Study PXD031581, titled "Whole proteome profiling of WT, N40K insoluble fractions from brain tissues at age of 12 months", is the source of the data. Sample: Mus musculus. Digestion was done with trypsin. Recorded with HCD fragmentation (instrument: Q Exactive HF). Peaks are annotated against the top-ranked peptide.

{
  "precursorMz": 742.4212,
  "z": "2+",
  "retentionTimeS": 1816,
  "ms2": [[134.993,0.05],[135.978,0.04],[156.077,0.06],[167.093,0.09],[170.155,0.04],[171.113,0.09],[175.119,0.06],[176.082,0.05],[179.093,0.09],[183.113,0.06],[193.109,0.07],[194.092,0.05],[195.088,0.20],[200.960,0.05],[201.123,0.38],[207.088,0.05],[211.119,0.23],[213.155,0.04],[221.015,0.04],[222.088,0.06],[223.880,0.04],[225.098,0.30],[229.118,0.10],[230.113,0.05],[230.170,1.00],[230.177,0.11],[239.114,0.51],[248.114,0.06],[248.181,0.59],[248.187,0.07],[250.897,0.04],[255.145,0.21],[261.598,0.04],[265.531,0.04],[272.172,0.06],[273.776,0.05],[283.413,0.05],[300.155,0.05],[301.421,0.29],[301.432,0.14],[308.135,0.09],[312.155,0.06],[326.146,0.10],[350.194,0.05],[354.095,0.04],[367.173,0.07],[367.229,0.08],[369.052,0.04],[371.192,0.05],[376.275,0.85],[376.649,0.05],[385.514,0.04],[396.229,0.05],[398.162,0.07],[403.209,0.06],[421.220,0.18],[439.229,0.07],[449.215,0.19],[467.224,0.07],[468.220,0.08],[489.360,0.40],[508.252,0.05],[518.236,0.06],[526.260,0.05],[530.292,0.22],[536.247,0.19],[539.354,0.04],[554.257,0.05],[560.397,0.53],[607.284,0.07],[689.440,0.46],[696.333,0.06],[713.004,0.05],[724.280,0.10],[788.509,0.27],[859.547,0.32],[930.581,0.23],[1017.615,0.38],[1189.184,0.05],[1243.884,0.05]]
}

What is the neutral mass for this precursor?
Subtract 1.00728 from the m/z and multiply the result by 2: 1482.828 Da.

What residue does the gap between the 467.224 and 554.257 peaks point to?
The separation is 87.033, consistent with serine (S) at residue mass 87.032.

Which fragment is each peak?
376.275 (y1), 489.360 (y2), 560.397 (y3), 689.440 (y4), 788.509 (y5), 859.547 (y6), 930.581 (y7), 1017.615 (y8), 229.118 (b2), 467.224 (b4), 554.257 (b5), 696.333 (b7), 312.155 (b3-H2O), 449.215 (b4-H2O), 536.247 (b5-H2O), 607.284 (b6-H2O), 201.123 (a2), 439.229 (a4), 526.260 (a5), 230.113 (int(SAA)), 300.155 (int(AVE)), 308.135 (int(THS-H2O)), 326.146 (int(THS)), 367.173 (int(HSAA)), 371.192 (int(AAVE)), 230.170 (tag ion)

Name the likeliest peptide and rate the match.
* EVTHSAAVEALK[+229.1629] (0.99)

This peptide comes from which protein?
Disks large homolog 4 (Dlg4, Q62108), residues 127 to 138; it is shared, with other genes numbering 3.

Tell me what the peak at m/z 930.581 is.
m/z: 930.581 | Ion: y7 | Description: the last 7 residues (AAVEALK), charge 1+

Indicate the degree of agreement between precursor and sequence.
By calculation the m/z is 742.4195, which means an error of +2.3 ppm.